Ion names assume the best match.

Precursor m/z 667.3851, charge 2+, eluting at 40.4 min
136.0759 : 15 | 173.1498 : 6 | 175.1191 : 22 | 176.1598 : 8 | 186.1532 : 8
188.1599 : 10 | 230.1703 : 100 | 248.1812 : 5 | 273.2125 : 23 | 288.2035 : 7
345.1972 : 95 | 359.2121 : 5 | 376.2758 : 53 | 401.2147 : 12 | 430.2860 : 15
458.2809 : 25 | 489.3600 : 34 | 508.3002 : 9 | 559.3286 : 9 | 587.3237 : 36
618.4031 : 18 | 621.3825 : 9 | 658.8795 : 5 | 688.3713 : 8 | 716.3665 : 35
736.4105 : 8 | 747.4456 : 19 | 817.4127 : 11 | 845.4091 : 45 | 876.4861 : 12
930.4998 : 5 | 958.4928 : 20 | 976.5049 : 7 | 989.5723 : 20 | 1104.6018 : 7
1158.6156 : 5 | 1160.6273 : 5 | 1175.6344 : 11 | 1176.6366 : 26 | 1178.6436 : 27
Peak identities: nothing assigned
Top hit: unidentified
Neutral mass: 1332.756 Da

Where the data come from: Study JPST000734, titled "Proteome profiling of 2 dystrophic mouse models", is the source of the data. Species sampled: Mus musculus. For digestion, trypsin was used. Spectra from Q Exactive, fragmentation method HCD.